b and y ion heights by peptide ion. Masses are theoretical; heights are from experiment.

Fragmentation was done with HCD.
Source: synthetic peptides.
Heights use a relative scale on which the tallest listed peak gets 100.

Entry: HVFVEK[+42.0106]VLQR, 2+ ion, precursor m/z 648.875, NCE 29
175.12 | 3% <y1>
237.13 | 55% <b2>
303.18 | 3% <y2>
384.20 | 7% <b3>
416.26 | 3% <y3>
483.27 | 4% <b4>
515.33 | 2% <y4>
612.31 | 2% <b5>
685.44 | 6% <y5>
782.42 | 2% <b6>
814.48 | 12% <y6>
881.49 | 2% <b7>
913.55 | 15% <y7>
994.57 | 2% <b8>
1060.61 | 100% <y8>
1159.68 | 17% <y9>

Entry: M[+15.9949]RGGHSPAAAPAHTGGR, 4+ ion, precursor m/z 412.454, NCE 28
175.12 | 6% <y1>
278.13 | 94% <b5^2>
289.16 | 33% <y3>
299.66 | 2% <y6^2>
321.64 | 55% <b6^2>
335.85 | 70% <y11^3>
348.18 | 84% <y7^2>
361.17 | 5% <b3>
364.86 | 4% <y12^3>
370.17 | 4% <b7^2>
383.70 | 32% <y8^2>
390.21 | 100% <y4>
405.69 | 17% <b8^2>
410.54 | 2% <y13^3>
418.19 | 10% <b4>
419.22 | 25% <y9^2>
419.87 | 2% <b13^3>
441.21 | 29% <b9^2>
453.55 | 1% <b14^3>
454.74 | 42% <y10^2>
476.72 | 45% <b10^2>
503.26 | 38% <y11^2>
525.25 | 5% <b11^2>
527.27 | 29% <y5>
546.78 | 4% <y12^2>
555.25 | 35% <b5>
560.77 | 12% <b12^2>
598.31 | 15% <y6>
642.28 | 31% <b6>
695.36 | 88% <y7>
766.40 | 16% <y8>
837.43 | 18% <y9>
881.40 | 2% <b9>
908.47 | 11% <y10>
952.44 | 3% <b10>

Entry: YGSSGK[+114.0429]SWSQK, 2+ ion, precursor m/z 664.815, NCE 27
147.11 | 49% <y1>
221.09 | 50% <b2>
275.17 | 26% <y2>
308.12 | 30% <b3>
362.20 | 59% <y3>
395.16 | 6% <b4>
439.23 | 3% <y6^2>
452.18 | 3% <b5>
467.74 | 12% <y7^2>
511.26 | 32% <y8^2>
548.28 | 30% <y4>
554.77 | 100% <y9^2>
583.28 | 92% <y10^2>
635.31 | 95% <y5>
694.32 | 40% <b6>
781.35 | 19% <b7>
877.45 | 27% <y6>
934.47 | 78% <y7>
967.43 | 23% <b8>
1021.51 | 68% <y8>
1054.46 | 15% <b9>
1108.54 | 36% <y9>
1165.56 | 41% <y10>
1182.52 | 16% <b10>

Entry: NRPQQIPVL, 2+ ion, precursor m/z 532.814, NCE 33
132.10 | 7% <y1>
231.17 | 7% <y2>
248.63 | 4% <b4^2>
271.15 | 10% <b2>
312.66 | 27% <b5^2>
328.22 | 46% <y3>
368.20 | 1% <b3>
369.21 | 11% <b6^2>
417.73 | 13% <b7^2>
441.31 | 2% <y4>
467.27 | 4% <b8^2>
496.26 | 12% <b4>
624.32 | 70% <b5>
737.41 | 100% <b6>
933.53 | 10% <b8>

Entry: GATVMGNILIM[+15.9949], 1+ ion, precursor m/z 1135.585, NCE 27
166.05 | 13% <y1>
230.11 | 5% <b3>
279.14 | 38% <y2>
329.18 | 13% <b4>
392.22 | 24% <y3>
460.22 | 11% <b5>
505.31 | 17% <y4>
517.24 | 5% <b6>
619.35 | 5% <y5>
631.29 | 20% <b7>
676.37 | 12% <y6>
744.37 | 100% <b8>
807.41 | 16% <y7>
857.45 | 73% <b9>
906.48 | 4% <y8>
970.54 | 35% <b10>
1007.53 | 3% <y9>

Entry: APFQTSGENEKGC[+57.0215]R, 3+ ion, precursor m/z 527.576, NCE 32
169.10 | 33% <b2>
175.12 | 4% <y1>
260.64 | 4% <y4^2>
316.17 | 7% <b3>
325.16 | 2% <y5^2>
335.15 | 2% <y2>
382.18 | 11% <y6^2>
392.17 | 31% <y3>
444.22 | 5% <b4>
446.70 | 2% <y7^2>
475.21 | 16% <y8^2>
518.73 | 39% <y9^2>
520.27 | 19% <y4>
545.27 | 2% <b5>
569.25 | 100% <y10^2>
632.30 | 1% <b6>
633.28 | 54% <y11^2>
649.31 | 7% <y5>
706.81 | 82% <y12^2>
755.34 | 8% <y13^2>
763.35 | 9% <y6>
818.37 | 2% <b8>
892.39 | 2% <y7>
932.41 | 2% <b9>
949.42 | 8% <y8>
1036.45 | 12% <y9>
1137.50 | 16% <y10>

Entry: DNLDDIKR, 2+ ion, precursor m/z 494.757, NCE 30
175.12 | 35% <y1>
230.08 | 85% <b2>
266.17 | 3% <y4^2>
303.21 | 13% <y2>
323.68 | 4% <y5^2>
343.16 | 7% <b3>
380.22 | 24% <y6^2>
416.30 | 25% <y3>
437.24 | 18% <y7^2>
458.19 | 1% <b4>
531.32 | 38% <y4>
573.22 | 4% <b5>
646.35 | 100% <y5>
759.44 | 50% <y6>

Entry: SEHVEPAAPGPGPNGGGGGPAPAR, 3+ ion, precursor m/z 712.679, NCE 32
175.12 | 5% <y1>
246.16 | 1% <y2>
256.15 | 2% <y5^2>
343.21 | 14% <y3>
354.14 | 27% <b3>
375.67 | 2% <b7^2>
411.19 | 5% <b8^2>
414.25 | 1% <y4>
453.21 | 25% <b4>
488.23 | 2% <b10^2>
504.25 | 28% <y12^2>
511.30 | 9% <y5>
532.77 | 6% <y13^2>
568.32 | 6% <y6>
581.29 | 76% <y14^2>
582.25 | 57% <b5>
609.80 | 16% <y15^2>
625.34 | 9% <y7>
658.33 | 100% <y16^2>
679.30 | 3% <b6>
682.36 | 13% <y8>
693.85 | 6% <y17^2>
739.38 | 18% <y9>
750.34 | 16% <b7>
777.89 | 2% <y19^2>
796.41 | 32% <y10>
821.38 | 57% <b8>
910.45 | 12% <y11>
918.43 | 1% <b9>
975.45 | 19% <b10>
1007.50 | 26% <y12>
1064.52 | 16% <y13>
1129.53 | 8% <b12>
1161.58 | 8% <y14>
1218.60 | 8% <y15>
1315.65 | 3% <y16>

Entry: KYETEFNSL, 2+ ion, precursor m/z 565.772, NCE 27
132.10 | 70% <y1>
219.13 | 100% <y2>
292.17 | 12% <b2>
333.18 | 15% <y3>
421.21 | 30% <b3>
456.71 | 5% <b7^2>
480.25 | 7% <y4>
500.22 | 35% <b8^2>
522.26 | 19% <b4>
651.30 | 73% <b5>
798.37 | 93% <b6>
912.41 | 85% <b7>
999.44 | 59% <b8>

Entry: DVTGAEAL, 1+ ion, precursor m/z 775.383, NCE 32
132.10 | 38% <y1>
203.14 | 27% <y2>
215.10 | 92% <b2>
316.15 | 46% <b3>
373.17 | 52% <b4>
444.21 | 100% <b5>
573.25 | 39% <b6>
644.29 | 23% <b7>

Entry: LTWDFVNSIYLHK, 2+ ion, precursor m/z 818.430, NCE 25
147.11 | 7% <y1>
215.14 | 20% <b2>
284.17 | 20% <y2>
397.26 | 13% <y3>
516.25 | 20% <b4>
560.32 | 20% <y4>
663.31 | 13% <b5>
711.36 | 100% <y11^2>
760.44 | 13% <y6>
761.89 | 27% <y12^2>
762.38 | 27% <b6>
874.48 | 53% <y7>
973.55 | 40% <y8>
1120.61 | 27% <y9>
1235.64 | 27% <y10>
1421.72 | 13% <y11>